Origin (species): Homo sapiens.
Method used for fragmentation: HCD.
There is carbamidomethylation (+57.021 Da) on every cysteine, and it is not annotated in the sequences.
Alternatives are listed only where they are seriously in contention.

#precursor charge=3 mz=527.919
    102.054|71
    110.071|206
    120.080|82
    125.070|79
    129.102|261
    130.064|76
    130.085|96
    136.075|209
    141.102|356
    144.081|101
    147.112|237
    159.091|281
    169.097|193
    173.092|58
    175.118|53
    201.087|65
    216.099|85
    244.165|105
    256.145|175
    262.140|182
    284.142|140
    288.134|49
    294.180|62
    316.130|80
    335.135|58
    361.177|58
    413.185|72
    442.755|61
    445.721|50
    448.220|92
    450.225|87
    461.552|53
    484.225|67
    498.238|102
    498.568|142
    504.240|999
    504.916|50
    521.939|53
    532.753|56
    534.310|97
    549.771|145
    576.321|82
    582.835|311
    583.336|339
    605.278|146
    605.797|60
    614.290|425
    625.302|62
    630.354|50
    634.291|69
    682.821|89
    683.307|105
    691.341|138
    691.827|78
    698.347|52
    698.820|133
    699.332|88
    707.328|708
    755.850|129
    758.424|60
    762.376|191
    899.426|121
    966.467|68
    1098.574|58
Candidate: APWEAQHADKWDK
Probability: 99%
Could also be: -
Calculated monoisotopic mass: 1580.7372 Da
Matched intensity: 64%
Protein: Amine oxidase [flavin-containing] A (MAOA, P21397)
Organism: Homo sapiens
Peak annotations:
y1 147.112
y2 262.140
y3 448.220
y4 576.321
y5 691.341
y6 762.376
y7 899.426
y7^2 450.225
y9^2 549.771
y10^2 614.290
y11^2 707.328
y12^2 755.850
y12^3 504.240
b2 169.097
b4 484.225
b6 683.307
y1-H2O 129.102
y1-NH3 130.085
y3-NH3^2 216.099
y10-H2O^2 605.278
y11-NH3^2 698.820
a2 141.102
internal EA-CO 173.092
internal EA 201.087
internal WE-CO 288.134
internal WE 316.130
internal PWE 413.185
E immonium 102.054
H immonium 110.071
W immonium 159.091